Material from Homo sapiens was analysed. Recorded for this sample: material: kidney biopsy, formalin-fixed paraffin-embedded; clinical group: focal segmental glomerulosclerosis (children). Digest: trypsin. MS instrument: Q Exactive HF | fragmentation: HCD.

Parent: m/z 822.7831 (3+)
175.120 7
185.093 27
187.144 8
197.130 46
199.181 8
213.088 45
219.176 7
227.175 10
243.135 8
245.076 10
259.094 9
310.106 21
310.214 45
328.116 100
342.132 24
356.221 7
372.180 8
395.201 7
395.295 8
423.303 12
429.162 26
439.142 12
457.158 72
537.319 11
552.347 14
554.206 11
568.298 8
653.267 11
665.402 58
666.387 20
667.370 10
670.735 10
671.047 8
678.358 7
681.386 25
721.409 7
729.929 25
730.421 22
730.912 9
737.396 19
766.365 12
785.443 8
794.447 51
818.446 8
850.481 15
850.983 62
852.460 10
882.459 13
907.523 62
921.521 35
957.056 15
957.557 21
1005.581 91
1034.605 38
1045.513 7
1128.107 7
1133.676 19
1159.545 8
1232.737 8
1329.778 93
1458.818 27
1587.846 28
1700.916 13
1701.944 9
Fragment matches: y1+ at 175.120, y3+ at 395.201, y4+ at 537.319, y6+ at 737.396, y7+ at 850.481, y8+ at 921.521, y9+ at 1034.605, y10+ at 1133.676, y11+ at 1232.737, y12+ at 1329.778, y12++ at 665.402, y13+ at 1458.818, y13++ at 729.929, y14+ at 1587.846, y14++ at 794.447, y15++ at 850.983, y16++ at 907.523, y17++ at 957.056, y18++ at 1005.581, b2+ at 213.088, b3+ at 328.116, b4+ at 457.158, b5+ at 554.206, b6+ at 653.267, b7+ at 766.365, y13-NH3++ at 721.409, y14-H2O++ at 785.443, b3-H2O+ at 310.106, b4-H2O+ at 439.142, a2+ at 185.093, a4+ at 429.162, internal PV at 197.130, internal LL-CO at 199.181, internal LL at 227.175, internal LE at 243.135, internal DE at 245.076, internal EE at 259.094, internal PVL at 310.214, internal PDE at 342.132, internal LLE at 356.221, internal LEE at 372.180, internal PVLLEE at 681.386, y17++ isotope at 957.557
Proposed peptide: DPDEPVLLEEPVVLALAEK(me)YGR
Reliability: 85%
Alternative assignments: another sequence or form (confidence 15%)
Chemical formula: C112H180N26O36
Monoisotopic mass: 2465.3054 Da
Error: +9.0 ppm
Backbone bonds with an ion: 18 of 21
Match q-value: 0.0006
Precursor neutral mass: 2465.327 Da
Residues whose order the peaks leave open: D1-P2, A17-E18, Y20-G21